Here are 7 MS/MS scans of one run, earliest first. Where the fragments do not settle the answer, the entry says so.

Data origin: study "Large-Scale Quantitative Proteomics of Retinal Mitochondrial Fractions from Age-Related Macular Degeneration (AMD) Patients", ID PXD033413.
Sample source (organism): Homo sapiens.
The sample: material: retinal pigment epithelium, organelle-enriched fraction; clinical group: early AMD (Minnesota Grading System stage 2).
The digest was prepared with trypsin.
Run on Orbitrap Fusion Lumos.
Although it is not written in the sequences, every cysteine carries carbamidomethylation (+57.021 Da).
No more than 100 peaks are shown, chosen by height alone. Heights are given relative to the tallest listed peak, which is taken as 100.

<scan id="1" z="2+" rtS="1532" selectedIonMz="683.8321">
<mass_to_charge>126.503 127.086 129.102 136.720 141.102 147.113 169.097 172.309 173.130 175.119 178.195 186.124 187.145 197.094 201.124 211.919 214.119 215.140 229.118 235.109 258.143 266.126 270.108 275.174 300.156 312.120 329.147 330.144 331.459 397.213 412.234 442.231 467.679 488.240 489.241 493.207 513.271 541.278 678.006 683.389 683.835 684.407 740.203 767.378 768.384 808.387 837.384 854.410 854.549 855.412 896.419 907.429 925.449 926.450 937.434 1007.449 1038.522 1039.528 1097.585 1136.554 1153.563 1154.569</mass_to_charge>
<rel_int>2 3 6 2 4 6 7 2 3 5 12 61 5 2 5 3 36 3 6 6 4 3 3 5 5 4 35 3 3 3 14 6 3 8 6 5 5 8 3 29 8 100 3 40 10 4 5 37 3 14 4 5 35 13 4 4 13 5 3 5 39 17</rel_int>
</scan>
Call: NVDLASPEEHQK
How sure: 0.99
Modifications: none
Ions assigned:
ion	m/z
y1	147.113
y2	275.174
y3	412.234
y4	541.278
y6	767.378
y7	854.410
y8	925.449
y9	1038.522
y10	1153.563
b2	214.119
b3	329.147
b4	442.231
b5	513.271
y1-H2O	129.102
y2-NH3	258.143
y7-NH3	837.384
y8-H2O	907.429
y10-NH3	1136.554
b2-NH3	197.094
b3-NH3	312.120
b8-H2O	808.387
b9-H2O	937.434
a2	186.124
parent++	683.835
int. DL-CO	201.124
int. DL	229.118
int. HQ	266.126
int. DLA	300.156
int. PEEH	493.207
y6 isotope	768.384
y7 isotope	855.412
y8 isotope	926.450
y9 isotope	1039.528
y10 isotope	1154.569

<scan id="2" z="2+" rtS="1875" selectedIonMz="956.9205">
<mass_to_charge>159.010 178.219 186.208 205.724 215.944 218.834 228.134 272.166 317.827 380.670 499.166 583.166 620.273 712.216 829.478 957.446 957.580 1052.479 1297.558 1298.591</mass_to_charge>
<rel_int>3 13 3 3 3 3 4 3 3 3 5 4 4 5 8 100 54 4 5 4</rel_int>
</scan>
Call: GAVMEQGTSSSMTAESSPR
How sure: 0.60
Ions assigned:
ion	m/z
y2	272.166
y10	1052.479
y13	1297.558
b3	228.134

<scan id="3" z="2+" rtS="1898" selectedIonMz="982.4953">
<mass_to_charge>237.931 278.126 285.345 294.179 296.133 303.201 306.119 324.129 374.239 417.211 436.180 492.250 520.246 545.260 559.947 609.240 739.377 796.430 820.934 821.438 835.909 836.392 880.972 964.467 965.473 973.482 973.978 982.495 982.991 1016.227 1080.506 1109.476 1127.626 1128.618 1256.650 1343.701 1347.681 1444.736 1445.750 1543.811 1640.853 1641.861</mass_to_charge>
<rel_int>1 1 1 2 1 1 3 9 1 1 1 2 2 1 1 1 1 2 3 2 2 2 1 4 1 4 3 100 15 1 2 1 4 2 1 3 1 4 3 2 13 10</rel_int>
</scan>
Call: EGHPVTSEPSRPEPAVFK
How sure: 0.90
Modifications: none
Ions assigned:
ion	m/z
y2	294.179
y10	1127.626
y11	1256.650
y12	1343.701
y13	1444.736
y14	1543.811
y15	1640.853
y15++	820.934
b3	324.129
b5	520.246
b16++	835.909
b3-H2O	306.119
a3	296.133
parent-H2O++	973.482
parent++	982.495
y15++ isotope	821.438
parent-H2O++ isotope	973.978
parent++ isotope	982.991
y13 isotope	1445.750
y15 isotope	1641.861

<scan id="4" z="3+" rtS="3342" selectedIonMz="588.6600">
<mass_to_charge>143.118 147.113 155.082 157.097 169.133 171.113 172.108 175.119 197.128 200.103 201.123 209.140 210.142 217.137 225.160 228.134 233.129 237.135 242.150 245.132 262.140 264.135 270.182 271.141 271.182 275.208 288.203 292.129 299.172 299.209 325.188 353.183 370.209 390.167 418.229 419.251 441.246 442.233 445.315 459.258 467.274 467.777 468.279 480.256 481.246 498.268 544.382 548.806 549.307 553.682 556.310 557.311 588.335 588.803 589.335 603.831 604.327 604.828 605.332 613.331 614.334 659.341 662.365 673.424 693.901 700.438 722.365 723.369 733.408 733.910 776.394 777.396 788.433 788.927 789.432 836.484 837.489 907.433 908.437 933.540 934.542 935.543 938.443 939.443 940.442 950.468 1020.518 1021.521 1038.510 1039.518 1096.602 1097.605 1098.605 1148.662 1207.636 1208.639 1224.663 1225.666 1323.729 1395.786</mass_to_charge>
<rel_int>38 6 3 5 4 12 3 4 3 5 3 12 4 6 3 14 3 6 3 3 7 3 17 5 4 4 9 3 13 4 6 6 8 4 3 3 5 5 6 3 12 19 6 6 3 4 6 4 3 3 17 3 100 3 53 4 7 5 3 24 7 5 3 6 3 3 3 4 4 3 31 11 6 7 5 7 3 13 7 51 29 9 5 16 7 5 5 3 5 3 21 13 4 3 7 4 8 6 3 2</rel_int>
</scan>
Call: AVQAAVQYPYEVGIKK
How sure: 0.99
Modifications: none
Ions assigned:
ion	m/z
y1	147.113
y2	275.208
y4	445.315
y5	544.382
y6	673.424
y7	836.484
y8	933.540
y8++	467.274
y9	1096.602
y9++	548.806
y10	1224.663
y11	1323.729
y11++	662.365
y13++	733.408
b2	171.113
b3	299.172
b4	370.209
b5	441.246
y10-NH3	1207.636
y10-H2O++	603.831
y10-NH3++	604.327
y14-H2O++	788.433
b4-NH3	353.183
a2	143.118
int. VG	157.097
int. QA-CO	172.108
int. QA	200.103
int. VQ	228.134
int. AAV	242.150
int. QY-CO	264.135
int. VGI	270.182
int. QAA	271.141
int. QY	292.129
int. GIK	299.209
int. PYE	390.167
int. PYEVGI	659.341
int. VGI isotope	271.182
y9++ isotope	549.307
y10-NH3++ isotope	604.828
y10-NH3++ 2nd isotope	605.332
y13++ isotope	733.910
y14-H2O++ isotope	788.927
y14-H2O++ 2nd isotope	789.432
y9 isotope	1097.605
y9 2nd isotope	1098.605
y10-NH3 isotope	1208.639
y10 isotope	1225.666
Further peaks fit a co-eluting peptide: LEPHEGLLLR [z=2] - y1 175.119, y2 288.203, y6 700.438, b7 776.394, y7 837.489, y8 934.542

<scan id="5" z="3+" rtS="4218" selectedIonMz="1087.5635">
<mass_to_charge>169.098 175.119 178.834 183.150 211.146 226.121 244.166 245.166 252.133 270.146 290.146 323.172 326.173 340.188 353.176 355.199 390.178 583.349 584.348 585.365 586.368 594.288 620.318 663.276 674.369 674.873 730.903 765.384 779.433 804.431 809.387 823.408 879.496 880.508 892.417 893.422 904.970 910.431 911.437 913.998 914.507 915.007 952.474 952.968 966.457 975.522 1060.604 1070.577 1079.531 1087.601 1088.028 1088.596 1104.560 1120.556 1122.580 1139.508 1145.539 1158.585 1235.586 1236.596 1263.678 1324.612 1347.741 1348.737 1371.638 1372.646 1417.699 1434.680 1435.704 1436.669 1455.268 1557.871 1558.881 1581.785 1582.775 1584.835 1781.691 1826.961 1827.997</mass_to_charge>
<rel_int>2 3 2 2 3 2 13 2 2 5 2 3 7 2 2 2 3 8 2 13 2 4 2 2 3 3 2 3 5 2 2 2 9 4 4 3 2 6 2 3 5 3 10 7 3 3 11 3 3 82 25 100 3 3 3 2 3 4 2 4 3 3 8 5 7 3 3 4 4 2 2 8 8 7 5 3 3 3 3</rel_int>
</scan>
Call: TPGPPSAQSSPIDAQPATPLPQKDPAQPLEPK
How sure: 0.90
Modifications: none
Ions assigned:
ion	m/z
y2	244.166
y5	583.349
y8	879.496
y12	1347.741
y12++	674.369
y13++	730.903
y14	1557.871
y14++	779.433
y17++	913.998
b4	353.176
b9	823.408
b10	910.431
b12	1120.556
b13	1235.586
b15	1434.680
y3-H2O	355.199
b10-H2O	892.417
int. PGP	252.133
int. PAT	270.146
int. PID	326.173
int. PLE	340.188
y2 isotope	245.166
y5 isotope	584.348
y12++ isotope	674.873
b10-H2O isotope	893.422
b10 isotope	911.437
y17++ isotope	914.507
y17++ 2nd isotope	915.007
b13 isotope	1236.596
y12 isotope	1348.737
y14 isotope	1558.881

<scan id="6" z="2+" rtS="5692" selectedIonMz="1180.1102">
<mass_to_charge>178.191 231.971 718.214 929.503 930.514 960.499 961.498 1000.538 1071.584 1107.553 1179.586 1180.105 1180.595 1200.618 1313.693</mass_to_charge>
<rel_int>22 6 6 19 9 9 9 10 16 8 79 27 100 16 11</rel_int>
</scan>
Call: VTECLSLDKLEAAPSEAALVSR
How sure: 0.60
Ions assigned:
ion	m/z
y9	929.503
y10	1000.538
y11	1071.584
y12	1200.618
y13	1313.693
parent++	1180.105
y9 isotope	930.514

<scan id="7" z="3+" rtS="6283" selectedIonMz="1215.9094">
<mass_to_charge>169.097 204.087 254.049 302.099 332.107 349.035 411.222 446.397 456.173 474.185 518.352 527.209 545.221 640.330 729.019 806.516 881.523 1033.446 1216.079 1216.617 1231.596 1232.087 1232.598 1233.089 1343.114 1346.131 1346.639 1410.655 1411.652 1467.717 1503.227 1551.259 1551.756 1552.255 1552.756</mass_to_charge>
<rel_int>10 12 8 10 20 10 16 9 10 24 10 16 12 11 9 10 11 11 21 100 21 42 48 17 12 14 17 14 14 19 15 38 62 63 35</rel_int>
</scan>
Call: TDDAAAPALETQPQGDEEDIASRYPTLWTEQVK
How sure: 0.60
Ions assigned:
ion	m/z
y21++	1231.596
y23++	1346.131
y24++	1410.655
y27++	1551.259
b3	332.107
b5	474.185
b6	545.221
b5-H2O	456.173
b6-H2O	527.209
int. AP	169.097
int. DDA	302.099
int. PALE	411.222
int. PALETQ	640.330
y21++ isotope	1232.087
y21++ 2nd isotope	1232.598
y21++ 3rd isotope	1233.089
y23++ isotope	1346.639
y27++ isotope	1551.756
y27++ 2nd isotope	1552.255
y27++ 3rd isotope	1552.756